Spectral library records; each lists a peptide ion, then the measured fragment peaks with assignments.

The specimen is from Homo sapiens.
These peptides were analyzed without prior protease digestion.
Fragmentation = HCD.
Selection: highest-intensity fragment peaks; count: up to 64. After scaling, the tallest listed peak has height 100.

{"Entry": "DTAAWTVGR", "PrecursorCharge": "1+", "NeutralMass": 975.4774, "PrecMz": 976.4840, "msms": [[110.072,3],[112.087,3,"Imm-R-NH3"],[129.102,3],[136.075,3],[146.553,3],[157.108,3,"y1-H2O"],[158.092,5],[159.092,10,"Imm-W"],[172.109,2],[175.119,23,"y1"],[178.264,8],[199.071,3],[215.114,7],[227.102,4],[232.141,8,"y2"],[250.094,5],[267.107,4],[270.106,13],[288.118,14,"b3"],[314.183,7],[331.209,9,"y3"],[341.158,4],[359.157,33,"b4"],[369.192,3],[397.746,3],[414.246,2,"y4-H2O"],[415.233,5,"y4-NH3"],[432.258,6,"y4"],[442.197,4],[517.238,7,"a5"],[527.230,3,"b5-H2O"],[531.256,3],[541.262,7],[545.235,11,"b5"],[581.076,3],[581.268,3],[584.279,3],[598.279,3],[601.308,8,"y5-NH3"],[610.265,3],[618.335,8,"y5"],[628.267,12,"b6-H2O"],[638.490,2],[646.279,13,"b6"],[689.370,4,"y6"],[709.338,3],[727.341,7,"b7-H2O"],[751.083,3],[760.408,6,"y7"],[808.342,3],[817.434,9],[821.390,3],[843.455,5,"y8-H2O"],[847.450,3],[861.458,100,"y8"],[912.557,12],[914.446,5],[915.469,6],[932.461,41],[934.476,3],[941.462,3],[958.467,35,"p-H2O"],[959.452,15,"p-NH3"],[969.029,3]]}
Assignment confidence: 99%

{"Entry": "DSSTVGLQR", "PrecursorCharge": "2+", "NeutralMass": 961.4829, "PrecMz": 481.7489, "msms": [[110.071,4],[120.081,5],[129.102,9],[130.050,5],[132.102,4],[136.076,21],[143.081,4],[143.118,58],[161.091,5],[171.076,5],[171.113,28],[173.128,9],[175.072,27,"a2"],[175.119,16,"y1"],[178.255,5],[185.055,7,"b2-H2O"],[189.087,9],[201.123,5],[203.066,21,"b2"],[217.082,9],[231.171,4],[254.076,9],[272.088,10,"b3-H2O"],[286.151,4,"y2-NH3"],[286.680,6,"y5++"],[303.144,12],[303.178,5,"y2"],[316.150,4],[320.170,3],[337.112,4],[347.204,12],[355.125,16],[362.708,8],[366.699,17],[373.137,14,"b4-H2O"],[375.706,15],[387.188,4],[416.259,5,"y3"],[425.239,54],[444.292,4],[452.253,4],[456.257,4,"y4-NH3"],[464.761,4],[473.283,100,"y4"],[473.769,6],[476.246,21],[572.351,49,"y5"],[575.314,33],[580.325,6],[625.362,6],[643.391,26],[644.386,5],[673.401,32,"y6"],[690.341,30],[715.363,8],[724.415,7],[725.404,4],[747.369,4],[750.415,3],[760.430,40,"y7"],[782.468,5],[791.390,85],[801.390,5],[814.429,5]]}
Assignment confidence: 99%